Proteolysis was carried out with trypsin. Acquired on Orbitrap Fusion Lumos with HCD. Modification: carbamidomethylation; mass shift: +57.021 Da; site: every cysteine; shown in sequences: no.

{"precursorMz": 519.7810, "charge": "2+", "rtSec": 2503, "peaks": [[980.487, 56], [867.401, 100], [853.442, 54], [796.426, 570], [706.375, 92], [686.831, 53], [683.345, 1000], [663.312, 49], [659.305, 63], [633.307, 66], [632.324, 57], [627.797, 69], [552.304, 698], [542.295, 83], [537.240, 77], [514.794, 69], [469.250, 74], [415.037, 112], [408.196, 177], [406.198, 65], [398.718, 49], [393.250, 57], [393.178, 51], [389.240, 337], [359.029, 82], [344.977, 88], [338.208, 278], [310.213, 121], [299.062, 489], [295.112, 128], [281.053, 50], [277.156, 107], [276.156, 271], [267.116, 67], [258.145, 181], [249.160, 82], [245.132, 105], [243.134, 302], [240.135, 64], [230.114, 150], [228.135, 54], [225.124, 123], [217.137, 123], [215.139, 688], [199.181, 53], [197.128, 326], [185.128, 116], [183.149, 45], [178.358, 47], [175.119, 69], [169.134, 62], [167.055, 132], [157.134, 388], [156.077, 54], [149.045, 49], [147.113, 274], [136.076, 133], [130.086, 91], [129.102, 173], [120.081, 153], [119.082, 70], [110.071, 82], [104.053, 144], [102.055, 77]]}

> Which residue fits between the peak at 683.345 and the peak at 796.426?
The step is 113.081; leucine or isoleucine (L/I) has residue mass 113.084 and matches it.

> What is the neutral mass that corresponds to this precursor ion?
The neutral mass is 1037.547 Da, from (m/z − 1.00728) × 2.

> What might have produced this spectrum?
{"ELIMYLEK": "99%"}

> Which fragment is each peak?
- 147.113: y1
- 276.156: y2
- 389.240: y3
- 552.304: y4
- 683.345: y5
- 796.426: y6
- 398.718: y6^2+
- 243.134: b2
- 129.102: y1-H2O
- 130.086: y1-NH3
- 258.145: y2-H2O
- 225.124: b2-H2O
- 338.208: b3-H2O
- 469.250: b4-H2O
- 102.055: a1
- 215.139: a2
- 217.137: int IM-CO
- 245.132: int IM
- 249.160: int YL-CO
- 267.116: int MY-CO
- 277.156: int YL
- 295.112: int MY
- 406.198: int YLE
- 408.196: int IMY
- 537.240: int MYLE
- 104.053: imm. M
- 136.076: imm. Y

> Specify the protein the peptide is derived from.
Glutathione S-transferase U5 (GSTU5, P46421), residues 132 to 139; the same sequence is also encoded elsewhere (other genes: 2).

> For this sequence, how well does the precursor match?
The deviation from the calculated m/z of 519.7806 is +0.7 ppm.

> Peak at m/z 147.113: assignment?
The peak at m/z 147.113 is y1: the last residue (K), charge 1+.